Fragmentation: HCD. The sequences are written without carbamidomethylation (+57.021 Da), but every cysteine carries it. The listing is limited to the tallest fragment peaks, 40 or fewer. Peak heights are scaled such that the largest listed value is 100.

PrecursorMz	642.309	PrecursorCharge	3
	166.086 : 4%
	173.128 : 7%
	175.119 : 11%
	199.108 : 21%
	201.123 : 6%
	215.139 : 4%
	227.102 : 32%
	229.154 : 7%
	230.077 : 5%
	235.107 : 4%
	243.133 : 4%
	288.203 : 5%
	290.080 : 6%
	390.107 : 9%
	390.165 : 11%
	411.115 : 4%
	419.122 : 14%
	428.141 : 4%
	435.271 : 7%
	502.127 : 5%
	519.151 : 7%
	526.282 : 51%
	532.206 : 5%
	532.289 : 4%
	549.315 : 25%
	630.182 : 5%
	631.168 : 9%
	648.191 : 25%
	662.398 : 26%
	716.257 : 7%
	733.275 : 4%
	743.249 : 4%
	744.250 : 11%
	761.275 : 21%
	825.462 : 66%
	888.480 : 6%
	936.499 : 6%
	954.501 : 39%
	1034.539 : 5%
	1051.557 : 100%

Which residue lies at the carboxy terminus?
It is arginine (R).

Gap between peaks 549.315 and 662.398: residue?
Gap of 113.083 observed, consistent with residue mass 113.084 for leucine or isoleucine (L/I).

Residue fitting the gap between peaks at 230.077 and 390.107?
Gap of 160.030 observed, consistent with residue mass 160.031 for cysteine (C) with carbamidomethylation.

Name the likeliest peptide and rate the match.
{"DNCEELIPEYLNFIR": "99%"}

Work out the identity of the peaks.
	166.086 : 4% n/a
	173.128 : 7% n/a
	175.119 : 11% y1+
	199.108 : 21% internal PE-CO
	201.123 : 6% n/a
	215.139 : 4% internal EL-CO
	227.102 : 32% internal PE
	229.154 : 7% n/a
	230.077 : 5% b2+
	235.107 : 4% n/a
	243.133 : 4% internal EL
	288.203 : 5% y2+
	290.080 : 6% internal CE
	390.107 : 9% b3+
	390.165 : 11% internal PEY
	411.115 : 4% n/a
	419.122 : 14% internal CEE
	428.141 : 4% n/a
	435.271 : 7% y3+
	502.127 : 5% b4-NH3+
	519.151 : 7% b4+
	526.282 : 51% y8++
	532.206 : 5% internal CEEL
	532.289 : 4% y4-NH3+
	549.315 : 25% y4+
	630.182 : 5% b5-H2O+
	631.168 : 9% b5-NH3+
	648.191 : 25% b5+
	662.398 : 26% y5+
	716.257 : 7% n/a
	733.275 : 4% n/a
	743.249 : 4% n/a
	744.250 : 11% b6-NH3+
	761.275 : 21% b6+
	825.462 : 66% y6+
	888.480 : 6% n/a
	936.499 : 6% y7-H2O+
	954.501 : 39% y7+
	1034.539 : 5% y8-NH3+
	1051.557 : 100% y8+

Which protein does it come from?
Putative heat shock protein HSP 90-alpha A4 (HSP90AA4P, Q58FG1), residues 176 to 190 (not unique: other genes encoding it, 1).